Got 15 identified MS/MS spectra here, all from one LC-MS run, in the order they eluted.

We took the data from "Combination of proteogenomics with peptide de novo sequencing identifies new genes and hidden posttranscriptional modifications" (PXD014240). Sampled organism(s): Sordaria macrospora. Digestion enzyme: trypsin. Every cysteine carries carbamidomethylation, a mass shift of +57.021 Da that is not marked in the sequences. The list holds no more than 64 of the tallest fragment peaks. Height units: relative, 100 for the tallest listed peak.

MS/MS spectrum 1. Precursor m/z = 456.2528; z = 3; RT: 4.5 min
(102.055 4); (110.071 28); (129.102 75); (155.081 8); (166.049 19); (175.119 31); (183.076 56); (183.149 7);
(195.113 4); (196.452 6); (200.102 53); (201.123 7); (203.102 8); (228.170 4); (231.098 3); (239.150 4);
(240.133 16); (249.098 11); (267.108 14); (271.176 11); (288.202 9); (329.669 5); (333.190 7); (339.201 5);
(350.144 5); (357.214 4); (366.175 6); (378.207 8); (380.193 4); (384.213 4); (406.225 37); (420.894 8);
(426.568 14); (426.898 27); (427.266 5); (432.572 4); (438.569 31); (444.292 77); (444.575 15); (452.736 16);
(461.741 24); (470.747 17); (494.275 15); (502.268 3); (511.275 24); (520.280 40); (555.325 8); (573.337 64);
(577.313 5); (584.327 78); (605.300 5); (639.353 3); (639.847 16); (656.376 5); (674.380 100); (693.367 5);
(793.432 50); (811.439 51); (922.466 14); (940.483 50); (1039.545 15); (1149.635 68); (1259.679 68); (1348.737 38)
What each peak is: imm(E) = 102.055; imm(H) = 110.071; y1 = 175.119; b2-NH3 = 183.076; b2 = 200.102; internal TE-CO = 203.102; internal KV = 228.170; internal TE = 231.098; internal EH-H2O = 249.098; internal EH = 267.108; y2-NH3 = 271.176; y2 = 288.202; internal KVE-H2O = 339.201; internal KVE = 357.214; internal VEH = 366.175; y7++ = 406.225; b4 = 427.266; y11+++ = 432.572; y4 = 444.292; y8-H2O++ = 461.741; y8++ = 470.747; internal KVEH = 494.275; y9-H2O++ = 511.275; y9++ = 520.280; y5-H2O = 555.325; y5 = 573.337; y10++ = 584.327; y11-H2O++ = 639.353; y11-NH3++ = 639.847; y6-H2O = 656.376; y6 = 674.380; b6 = 693.367; y7-H2O = 793.432; y7 = 811.439; y8-H2O = 922.466; y8 = 940.483; y9 = 1039.545; y10-H2O = 1149.635
Top hit: AQKVEHTEGVLR, probability 0.99

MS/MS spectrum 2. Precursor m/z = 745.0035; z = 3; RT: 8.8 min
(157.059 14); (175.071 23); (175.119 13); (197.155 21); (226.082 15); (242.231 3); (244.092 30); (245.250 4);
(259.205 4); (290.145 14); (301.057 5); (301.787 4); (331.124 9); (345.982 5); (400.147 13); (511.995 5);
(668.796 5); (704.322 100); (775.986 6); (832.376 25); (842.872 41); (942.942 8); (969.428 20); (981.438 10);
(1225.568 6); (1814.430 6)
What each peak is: b2-H2O = 157.059; b2 = 175.071; y1 = 175.119; b3-H2O = 244.092; y2 = 290.145; b4-H2O = 331.124; y11-H2O++ = 668.796; y6 = 704.322; y7 = 832.376; y14++ = 842.872; y16++ = 942.942; y8 = 969.428; y10 = 1225.568
Top hit: SSSSSITTQEQQHQPTSEDR, probability 0.90

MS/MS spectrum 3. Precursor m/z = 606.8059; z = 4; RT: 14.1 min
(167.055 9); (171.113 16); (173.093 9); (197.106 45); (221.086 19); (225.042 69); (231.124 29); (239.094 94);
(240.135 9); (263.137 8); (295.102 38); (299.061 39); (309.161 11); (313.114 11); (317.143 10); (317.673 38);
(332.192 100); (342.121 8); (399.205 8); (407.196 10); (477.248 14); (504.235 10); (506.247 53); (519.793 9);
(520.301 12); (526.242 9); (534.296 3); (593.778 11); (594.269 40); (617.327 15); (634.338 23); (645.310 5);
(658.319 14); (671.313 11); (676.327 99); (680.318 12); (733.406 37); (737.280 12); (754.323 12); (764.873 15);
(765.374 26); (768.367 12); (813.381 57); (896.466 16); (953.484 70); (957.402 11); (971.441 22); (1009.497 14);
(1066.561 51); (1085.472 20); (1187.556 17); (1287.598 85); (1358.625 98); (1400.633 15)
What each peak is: internal GL = 171.113; internal AT = 173.093; internal VY = 263.137; b5-NH3++ = 309.161; internal TTN = 317.143; b5++ = 317.673; y3 = 332.192; y8++ = 407.196; b8++ = 477.248; y5 = 504.235; internal HRPD = 506.247; y12++ = 593.778; b5-NH3 = 617.327; b5 = 634.338; y7-H2O = 658.319; y14-NH3++ = 671.313; y7 = 676.327; b6 = 733.406; y16++ = 764.873; y16++ isotope = 765.374; y8 = 813.381; b7 = 896.466; b8 = 953.484; y10 = 971.441; b9 = 1066.561; y13 = 1287.598; y14 = 1358.625
Top hit: KHRPDVYGLATTNGTHATGDGQK, probability 0.99

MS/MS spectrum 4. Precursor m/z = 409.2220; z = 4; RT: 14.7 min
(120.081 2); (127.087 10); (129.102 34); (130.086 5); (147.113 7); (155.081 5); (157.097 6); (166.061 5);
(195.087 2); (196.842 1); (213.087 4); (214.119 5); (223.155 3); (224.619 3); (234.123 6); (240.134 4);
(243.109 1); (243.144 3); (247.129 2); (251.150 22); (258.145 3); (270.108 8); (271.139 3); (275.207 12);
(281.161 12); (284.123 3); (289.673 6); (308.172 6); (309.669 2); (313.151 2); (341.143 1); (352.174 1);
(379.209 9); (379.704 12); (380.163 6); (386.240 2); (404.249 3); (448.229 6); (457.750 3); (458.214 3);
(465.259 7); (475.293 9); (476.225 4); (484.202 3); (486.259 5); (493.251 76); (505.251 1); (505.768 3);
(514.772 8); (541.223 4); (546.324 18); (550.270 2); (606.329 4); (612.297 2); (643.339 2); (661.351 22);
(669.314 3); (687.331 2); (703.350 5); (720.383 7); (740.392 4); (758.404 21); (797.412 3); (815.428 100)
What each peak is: internal GP-CO = 127.087; y1-H2O = 129.102; y1-NH3 = 130.086; y1 = 147.113; internal GP = 155.081; internal GV = 157.097; internal HG = 195.087; internal PD = 213.087; internal GGV = 214.119; a2 = 223.155; internal EK-H2O = 240.134; internal GAN = 243.109; b5++ = 247.129; b2 = 251.150; internal EK = 258.145; internal GPD = 270.108; internal GGVG = 271.139; y2 = 275.207; internal PDA = 284.123; b3 = 308.172; internal GPDA = 341.143; b4 = 379.209; y7++ = 379.704; y3-H2O = 386.240; y3 = 404.249; y9++ = 457.750; a5 = 465.259; b5-NH3 = 476.225; internal PDAAE = 484.202; y10++ = 486.259; b5 = 493.251; y11-H2O++ = 505.768; y11++ = 514.772; y5 = 546.324; internal PDAAEK = 612.297; y6-H2O = 643.339; y6 = 661.351; b8-NH3 = 703.350; b8 = 720.383; y7-H2O = 740.392; y7 = 758.404; y8-H2O = 797.412; y8 = 815.428
Top hit: IHGANIGGVGPDAAEKK, probability 0.99

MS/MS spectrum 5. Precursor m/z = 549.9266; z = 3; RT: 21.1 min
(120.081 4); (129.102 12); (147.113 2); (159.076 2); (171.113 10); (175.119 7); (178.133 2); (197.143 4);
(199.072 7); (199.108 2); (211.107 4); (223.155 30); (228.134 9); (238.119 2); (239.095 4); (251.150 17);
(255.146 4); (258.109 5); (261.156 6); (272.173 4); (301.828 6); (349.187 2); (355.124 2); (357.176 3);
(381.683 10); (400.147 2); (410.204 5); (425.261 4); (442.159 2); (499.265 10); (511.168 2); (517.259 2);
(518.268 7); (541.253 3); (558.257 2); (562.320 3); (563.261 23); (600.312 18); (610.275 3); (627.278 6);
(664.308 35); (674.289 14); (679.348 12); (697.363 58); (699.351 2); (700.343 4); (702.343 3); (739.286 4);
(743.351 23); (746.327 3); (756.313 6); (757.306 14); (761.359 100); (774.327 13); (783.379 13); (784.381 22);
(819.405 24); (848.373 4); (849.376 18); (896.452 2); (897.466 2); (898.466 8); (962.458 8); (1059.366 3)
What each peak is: y1 = 175.119; b2-NH3 = 211.107; b2 = 228.134; y2-NH3 = 255.146; y2 = 272.173; b3 = 357.176; y5-CH4SO = 499.265; b5 = 558.257; y5 = 563.261; y6-CH4SO = 600.312; b6-H2O = 627.278; y6 = 664.308; y7-CH4SO = 697.363; y7-H2O = 743.351; b7-H2O = 756.313; b7-NH3 = 757.306; y7 = 761.359; b7 = 774.327
Top hit: VQENSSEIPTGSM[Oxidation]PR, probability 0.99

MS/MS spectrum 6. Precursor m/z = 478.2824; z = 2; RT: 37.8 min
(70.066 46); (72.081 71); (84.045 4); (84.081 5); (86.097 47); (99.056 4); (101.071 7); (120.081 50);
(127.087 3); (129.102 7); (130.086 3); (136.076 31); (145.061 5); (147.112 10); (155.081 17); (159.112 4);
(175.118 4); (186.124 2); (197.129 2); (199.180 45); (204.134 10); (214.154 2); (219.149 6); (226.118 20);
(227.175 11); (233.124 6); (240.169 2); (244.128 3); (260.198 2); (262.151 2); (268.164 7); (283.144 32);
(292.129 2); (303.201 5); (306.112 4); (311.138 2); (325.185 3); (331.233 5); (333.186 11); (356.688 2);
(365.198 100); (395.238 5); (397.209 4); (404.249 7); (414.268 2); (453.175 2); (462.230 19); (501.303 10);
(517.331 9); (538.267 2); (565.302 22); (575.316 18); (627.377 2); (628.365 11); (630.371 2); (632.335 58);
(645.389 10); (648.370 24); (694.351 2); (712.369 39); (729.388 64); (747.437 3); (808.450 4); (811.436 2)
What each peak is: imm(P) = 70.066; imm(E-H2O) = 84.045; imm(L/I) = 86.097; internal PG-CO = 127.087; internal PG = 155.081; y1 = 175.118; a2 = 199.180; b2 = 227.175; y2 = 262.151; internal LPG = 268.164; y3 = 333.186; y7-NH3++ = 356.688; y7++ = 365.198; internal PGLE = 397.209; y4 = 462.230; y5 = 575.316; y6 = 632.335; y7-NH3 = 712.369; y7 = 729.388
Top hit: LLPGLEASR, probability 0.99
Probable second peptide in the scan: GSVFSM[Oxidation]ALK, 2+, precursor 478.25. Ions: b2 = 145.061; y1 = 147.112; b3 = 244.128; y2 = 260.198; y3 = 331.233; y5 = 565.302; y7 = 811.436

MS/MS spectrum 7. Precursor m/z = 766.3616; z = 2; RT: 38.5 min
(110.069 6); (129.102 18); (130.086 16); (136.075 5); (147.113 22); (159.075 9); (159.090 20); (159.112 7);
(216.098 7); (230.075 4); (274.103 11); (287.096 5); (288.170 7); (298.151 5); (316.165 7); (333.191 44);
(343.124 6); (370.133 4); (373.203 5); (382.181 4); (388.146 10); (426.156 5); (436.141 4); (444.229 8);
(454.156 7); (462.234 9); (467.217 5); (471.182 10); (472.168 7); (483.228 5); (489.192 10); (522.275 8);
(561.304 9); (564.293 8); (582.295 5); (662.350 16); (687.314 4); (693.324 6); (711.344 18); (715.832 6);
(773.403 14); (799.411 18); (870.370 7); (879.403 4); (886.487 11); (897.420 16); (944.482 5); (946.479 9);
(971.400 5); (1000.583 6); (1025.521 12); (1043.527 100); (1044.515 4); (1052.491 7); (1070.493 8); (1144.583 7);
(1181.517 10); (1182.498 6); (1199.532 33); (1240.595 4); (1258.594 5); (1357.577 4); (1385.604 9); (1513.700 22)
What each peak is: imm(H) = 110.069; y1-H2O = 129.102; y1-NH3 = 130.086; y1 = 147.113; b2 = 159.075; imm(W) = 159.090; internal NT = 216.098; internal DN = 230.075; b3 = 274.103; internal GDN = 287.096; y2-NH3 = 316.165; y2 = 333.191; b4-H2O = 370.133; b4 = 388.146; y3-H2O = 444.229; y3 = 462.234; b5-H2O = 471.182; b5-NH3 = 472.168; b5 = 489.192; y8++ = 522.275; y4 = 561.304; y5 = 662.350; y11++ = 687.314; internal PFHTVE = 711.344; y12++ = 715.832; y6 = 799.411; b8 = 870.370; y7 = 946.479; y8-H2O = 1025.521; y8 = 1043.527; b10-H2O = 1052.491; b10 = 1070.493; y9 = 1144.583; b11-H2O = 1181.517; b11-NH3 = 1182.498; b11 = 1199.532; y10-H2O = 1240.595; b12 = 1385.604
Top hit: TGDNTPFHTVEWK, probability 0.99

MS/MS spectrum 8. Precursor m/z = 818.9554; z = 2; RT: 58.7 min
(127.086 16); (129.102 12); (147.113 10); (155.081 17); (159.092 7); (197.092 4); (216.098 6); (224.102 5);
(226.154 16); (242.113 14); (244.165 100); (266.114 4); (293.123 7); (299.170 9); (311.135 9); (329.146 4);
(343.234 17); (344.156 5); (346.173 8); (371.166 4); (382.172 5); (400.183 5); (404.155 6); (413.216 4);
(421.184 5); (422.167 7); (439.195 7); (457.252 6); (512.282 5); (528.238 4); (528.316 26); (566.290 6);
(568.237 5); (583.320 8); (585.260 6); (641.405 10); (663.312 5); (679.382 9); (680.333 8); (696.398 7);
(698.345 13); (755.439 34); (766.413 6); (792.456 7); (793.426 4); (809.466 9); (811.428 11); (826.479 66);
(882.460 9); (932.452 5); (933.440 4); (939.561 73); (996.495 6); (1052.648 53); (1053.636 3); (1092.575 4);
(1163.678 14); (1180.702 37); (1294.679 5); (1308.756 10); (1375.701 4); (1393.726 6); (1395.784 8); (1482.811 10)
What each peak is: a2 = 127.086; y1-H2O = 129.102; y1 = 147.113; b2 = 155.081; internal SQ = 216.098; b3-H2O = 224.102; y2-H2O = 226.154; b3 = 242.113; y2 = 244.165; internal LAN = 299.170; b4-H2O = 311.135; b4 = 329.146; y3 = 343.234; internal SQQ = 344.156; internal PSSQ = 400.183; internal NLGQ = 413.216; b5-H2O = 439.195; internal PSSQQ = 528.238; y5 = 528.316; b6-NH3 = 568.237; b6 = 585.260; y6 = 641.405; b7-H2O = 680.333; b7 = 698.345; y7 = 755.439; b8-H2O = 793.426; y8-NH3 = 809.466; b8 = 811.428; y8 = 826.479; b9 = 882.460; y9 = 939.561; b10 = 996.495; y10 = 1052.648; b11-NH3 = 1092.575; y11-NH3 = 1163.678; y11 = 1180.702; b13 = 1294.679; y12 = 1308.756; b14 = 1393.726; y13 = 1395.784; y14 = 1482.811
Top hit: GPSSQQLLANLGQVPK, probability 0.99

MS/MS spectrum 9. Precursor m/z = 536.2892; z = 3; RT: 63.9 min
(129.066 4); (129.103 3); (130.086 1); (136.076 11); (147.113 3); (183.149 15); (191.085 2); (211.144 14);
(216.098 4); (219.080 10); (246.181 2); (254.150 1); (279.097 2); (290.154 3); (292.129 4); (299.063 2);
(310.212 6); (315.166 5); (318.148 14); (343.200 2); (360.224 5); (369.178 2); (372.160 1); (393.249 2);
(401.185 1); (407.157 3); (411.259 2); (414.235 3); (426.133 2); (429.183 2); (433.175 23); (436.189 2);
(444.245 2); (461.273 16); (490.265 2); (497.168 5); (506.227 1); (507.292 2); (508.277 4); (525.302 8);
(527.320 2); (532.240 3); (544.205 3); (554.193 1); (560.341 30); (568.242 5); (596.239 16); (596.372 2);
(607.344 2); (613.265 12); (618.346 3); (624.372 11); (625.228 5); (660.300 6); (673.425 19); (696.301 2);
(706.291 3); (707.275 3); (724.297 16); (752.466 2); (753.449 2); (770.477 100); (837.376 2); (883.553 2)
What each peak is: y1-H2O = 129.103; y1-NH3 = 130.086; imm(Y) = 136.076; y1 = 147.113; internal IP-CO = 183.149; a2 = 191.085; internal IP = 211.144; internal TN = 216.098; b2 = 219.080; y2 = 246.181; b3-CH4SO = 254.150; internal DY = 279.097; a3 = 290.154; internal YQ = 292.129; internal PLV = 310.212; internal VTN = 315.166; b3 = 318.148; y3-NH3 = 343.200; y3 = 360.224; b4-CH4SO = 369.178; internal DYQ = 407.157; internal PLVT = 411.259; internal VTNV = 414.235; b4 = 433.175; y4-NH3 = 444.245; y4 = 461.273; internal VDYQ = 506.227; internal PLVTN = 525.302; b5-CH4SO = 532.240; y5 = 560.341; a5 = 568.242; b5 = 596.239; internal PLVTNV = 624.372; b6-CH4SO = 660.300; y6 = 673.425; a6 = 696.301; b6-H2O = 706.291; b6-NH3 = 707.275; b6 = 724.297; y7-H2O = 752.466; y7-NH3 = 753.449; y7 = 770.477; b7 = 837.376; y8 = 883.553
Top hit: M[Oxidation]AVDYQIPLVTNVK, probability 0.99

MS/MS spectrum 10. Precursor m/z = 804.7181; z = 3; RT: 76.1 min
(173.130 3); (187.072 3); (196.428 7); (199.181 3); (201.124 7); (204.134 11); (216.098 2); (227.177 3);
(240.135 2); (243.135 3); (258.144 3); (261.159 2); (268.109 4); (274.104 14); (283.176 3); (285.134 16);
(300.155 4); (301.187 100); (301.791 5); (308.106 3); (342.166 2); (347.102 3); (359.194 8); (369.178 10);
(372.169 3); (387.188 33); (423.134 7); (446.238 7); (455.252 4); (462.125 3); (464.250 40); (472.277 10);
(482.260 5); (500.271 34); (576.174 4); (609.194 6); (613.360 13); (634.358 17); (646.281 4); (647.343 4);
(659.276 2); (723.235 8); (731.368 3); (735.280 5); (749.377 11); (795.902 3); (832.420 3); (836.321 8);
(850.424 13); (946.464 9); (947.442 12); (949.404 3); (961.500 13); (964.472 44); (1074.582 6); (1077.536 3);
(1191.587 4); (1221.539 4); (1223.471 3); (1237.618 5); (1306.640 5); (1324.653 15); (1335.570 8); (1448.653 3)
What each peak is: a2 = 173.130; internal GE = 187.072; internal II-CO = 199.181; b2 = 201.124; y2 = 204.134; internal NT = 216.098; internal II = 227.177; b3-H2O = 240.135; internal EI = 243.135; b3 = 258.144; internal IF = 261.159; internal SGE = 274.104; y3-H2O = 283.176; internal GEI = 300.155; y3 = 301.187; internal FC = 308.106; internal CDA = 347.102; a4 = 359.194; b4-H2O = 369.178; b4 = 387.188; internal FCD = 423.134; y4-H2O = 446.238; internal CDAD = 462.125; y4 = 464.250; a5 = 472.277; b5-H2O = 482.260; b5 = 500.271; b6 = 613.360; y6 = 634.358; y7-H2O = 731.368; y7 = 749.377; y8-H2O = 832.420; y8 = 850.424; y9-H2O = 946.464; y9-NH3 = 947.442; y9 = 964.472; y10 = 1077.536; y11 = 1191.587; b11 = 1221.539; y12 = 1306.640; b12 = 1335.570; b13 = 1448.653
Top hit: ISGEIIFCDADNINTDGIYPGK, probability 0.99

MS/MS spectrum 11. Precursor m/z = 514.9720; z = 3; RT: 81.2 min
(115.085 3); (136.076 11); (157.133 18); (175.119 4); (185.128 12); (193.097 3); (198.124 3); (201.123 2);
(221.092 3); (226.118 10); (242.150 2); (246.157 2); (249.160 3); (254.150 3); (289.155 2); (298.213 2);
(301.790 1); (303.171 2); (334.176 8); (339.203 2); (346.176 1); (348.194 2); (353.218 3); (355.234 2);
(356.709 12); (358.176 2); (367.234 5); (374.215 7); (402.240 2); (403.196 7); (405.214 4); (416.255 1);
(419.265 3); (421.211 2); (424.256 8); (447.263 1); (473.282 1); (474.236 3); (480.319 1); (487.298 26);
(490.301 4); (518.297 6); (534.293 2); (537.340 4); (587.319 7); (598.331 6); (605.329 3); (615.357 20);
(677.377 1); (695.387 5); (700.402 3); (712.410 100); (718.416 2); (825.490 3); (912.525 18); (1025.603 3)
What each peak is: imm(Y) = 136.076; a2 = 157.133; y1 = 175.119; b2 = 185.128; internal GY-CO = 193.097; internal PQ-CO = 198.124; internal IS = 201.123; internal GY = 221.092; internal PQ = 226.118; internal QL = 242.150; y2 = 246.157; b3 = 298.213; internal LGY = 334.176; internal IPQ = 339.203; y6-NH3++ = 348.194; b4 = 355.234; y6++ = 356.709; y3 = 374.215; internal GYIS = 421.211; internal LLGY = 447.263; y4 = 487.298; a5 = 490.301; b5 = 518.297; y5-NH3 = 598.331; y5 = 615.357; y6-NH3 = 695.387; b7-H2O = 700.402; y6 = 712.410; b7 = 718.416; y7 = 825.490; y8 = 912.525; y9 = 1025.603
Top hit: ALLGYISIPQLQAR, probability 0.99

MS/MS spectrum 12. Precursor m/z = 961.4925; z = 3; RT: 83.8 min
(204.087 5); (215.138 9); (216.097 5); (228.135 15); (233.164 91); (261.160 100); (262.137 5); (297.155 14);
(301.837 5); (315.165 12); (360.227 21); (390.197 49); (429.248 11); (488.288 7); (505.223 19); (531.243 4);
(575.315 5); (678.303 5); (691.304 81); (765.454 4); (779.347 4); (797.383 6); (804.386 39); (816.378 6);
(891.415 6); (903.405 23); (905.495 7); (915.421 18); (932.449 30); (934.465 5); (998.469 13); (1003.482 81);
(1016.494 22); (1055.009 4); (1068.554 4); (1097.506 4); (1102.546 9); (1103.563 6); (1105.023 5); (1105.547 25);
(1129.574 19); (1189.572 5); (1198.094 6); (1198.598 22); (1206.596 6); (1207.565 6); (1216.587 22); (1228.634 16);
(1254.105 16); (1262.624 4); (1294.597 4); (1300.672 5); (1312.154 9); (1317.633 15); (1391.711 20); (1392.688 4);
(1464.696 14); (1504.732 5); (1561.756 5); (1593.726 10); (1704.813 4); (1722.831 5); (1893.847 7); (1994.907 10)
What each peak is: internal TI = 215.138; internal QS = 216.097; internal VQ = 228.135; a2 = 233.164; b2 = 261.160; y2 = 262.137; y3-H2O = 315.165; b3 = 360.227; y4 = 390.197; b4 = 488.288; y5 = 505.223; b5 = 575.315; y6 = 691.304; y14++ = 797.383; y7 = 804.386; y8-NH3 = 915.421; y8 = 932.449; y9 = 1003.482; y10 = 1102.546; y20++ = 1105.023; y22-NH3++ = 1189.572; y22++ = 1198.094; y11-H2O = 1198.598; y11 = 1216.587; y12 = 1317.633; y13 = 1464.696; y14 = 1593.726; y15-NH3 = 1704.813; y18 = 1994.907
Top hit: FLVQSVTITGDKEFTNVAQIWDGADK, probability 0.99

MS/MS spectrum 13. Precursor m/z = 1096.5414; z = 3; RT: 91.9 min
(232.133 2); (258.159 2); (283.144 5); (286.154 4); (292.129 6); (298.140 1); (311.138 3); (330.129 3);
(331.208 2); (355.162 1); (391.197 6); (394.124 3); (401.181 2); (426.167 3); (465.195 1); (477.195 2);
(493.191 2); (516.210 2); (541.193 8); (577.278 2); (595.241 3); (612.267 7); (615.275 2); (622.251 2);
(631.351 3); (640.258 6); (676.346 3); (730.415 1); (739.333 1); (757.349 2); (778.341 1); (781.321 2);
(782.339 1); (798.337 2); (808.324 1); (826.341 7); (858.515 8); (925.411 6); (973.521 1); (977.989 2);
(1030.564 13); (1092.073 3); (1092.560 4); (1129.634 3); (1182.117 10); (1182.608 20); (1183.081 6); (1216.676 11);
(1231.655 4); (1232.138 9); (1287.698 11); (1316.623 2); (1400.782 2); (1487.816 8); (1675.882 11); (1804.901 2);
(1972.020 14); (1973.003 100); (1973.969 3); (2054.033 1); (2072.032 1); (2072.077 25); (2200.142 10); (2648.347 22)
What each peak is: internal VW-CO = 258.159; a2 = 283.144; internal VW = 286.154; internal YQ = 292.129; internal PAE = 298.140; b2 = 311.138; internal DDV = 330.129; y3 = 331.208; internal PAEG = 355.162; internal VYQ = 391.197; internal YDD = 394.124; internal DVW = 401.181; b3 = 426.167; internal YDDV = 493.191; internal DDVW = 516.210; b4 = 541.193; internal WVYQ = 577.278; a5 = 612.267; b5-H2O = 622.251; y6 = 631.351; b5 = 640.258; y7 = 730.415; b6-H2O = 808.324; b6 = 826.341; y8 = 858.515; b7 = 925.411; y10 = 1030.564; y22-NH3++ = 1092.073; y11 = 1129.634; y23++ = 1182.117; y12 = 1216.676; y13 = 1287.698; y14 = 1400.782; y15 = 1487.816; y17 = 1675.882; y18 = 1804.901; y20 = 1973.003; y21 = 2072.077; y22 = 2200.142; y25 = 2648.347
Top hit: FYDDVWVYQVPAEGMSLASVGDKVNSVVGR, probability 0.99

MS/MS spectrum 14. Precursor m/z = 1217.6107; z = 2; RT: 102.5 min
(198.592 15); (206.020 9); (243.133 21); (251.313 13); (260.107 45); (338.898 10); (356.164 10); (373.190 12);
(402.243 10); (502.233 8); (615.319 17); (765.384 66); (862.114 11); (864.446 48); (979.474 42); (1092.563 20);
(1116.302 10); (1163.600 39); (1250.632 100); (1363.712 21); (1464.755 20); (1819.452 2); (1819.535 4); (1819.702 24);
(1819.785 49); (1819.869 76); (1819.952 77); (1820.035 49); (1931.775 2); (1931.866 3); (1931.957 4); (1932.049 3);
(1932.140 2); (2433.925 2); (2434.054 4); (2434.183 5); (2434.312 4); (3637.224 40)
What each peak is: b2 = 243.133; internal MQ = 260.107; b3-H2O = 356.164; internal LMQ = 373.190; y3 = 402.243; b4 = 502.233; b5 = 615.319; y6 = 765.384; y7 = 864.446; y8 = 979.474; y9 = 1092.563; y10 = 1163.600; y11 = 1250.632; y12 = 1363.712; y13 = 1464.755; y16 = 1819.869
Top hit: ELMQLPEETISAIDVSFENIR, probability 0.99

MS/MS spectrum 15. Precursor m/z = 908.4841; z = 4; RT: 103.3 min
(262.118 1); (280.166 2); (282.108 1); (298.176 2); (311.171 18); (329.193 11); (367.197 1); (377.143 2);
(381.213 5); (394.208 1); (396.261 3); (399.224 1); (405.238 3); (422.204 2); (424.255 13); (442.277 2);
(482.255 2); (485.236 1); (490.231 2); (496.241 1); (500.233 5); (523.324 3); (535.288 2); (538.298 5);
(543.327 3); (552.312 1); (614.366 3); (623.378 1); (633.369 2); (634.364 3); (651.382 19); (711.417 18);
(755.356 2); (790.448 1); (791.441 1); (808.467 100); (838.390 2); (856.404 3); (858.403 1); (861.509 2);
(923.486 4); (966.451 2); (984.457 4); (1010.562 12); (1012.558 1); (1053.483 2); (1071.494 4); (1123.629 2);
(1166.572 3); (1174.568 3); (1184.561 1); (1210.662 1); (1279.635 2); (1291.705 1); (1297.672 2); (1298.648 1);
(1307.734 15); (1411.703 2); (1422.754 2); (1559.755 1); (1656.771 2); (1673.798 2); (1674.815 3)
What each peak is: internal NF = 262.118; internal PLS-H2O = 280.166; internal PLS = 298.176; internal PNV = 311.171; y3 = 329.193; internal TPPA = 367.197; internal NFD = 377.143; internal PSLT = 399.224; b4-NH3 = 422.204; internal PNVI = 424.255; y4 = 442.277; internal PSATQ = 485.236; internal LNFD = 490.231; internal PLSSD = 500.233; b5 = 538.298; y5 = 543.327; y6 = 614.366; b6-H2O = 633.369; b6-NH3 = 634.364; b6 = 651.382; y7 = 711.417; y8-H2O = 790.448; y8-NH3 = 791.441; y8 = 808.467; b8 = 861.509; y10 = 1010.562; y11 = 1123.629; y12 = 1210.662; y25++ = 1298.648; y13 = 1307.734; y14 = 1422.754
Top hit: VQPNVIPLSSDPSATQSLLNFDPSLTTPPATIPGR, probability 0.90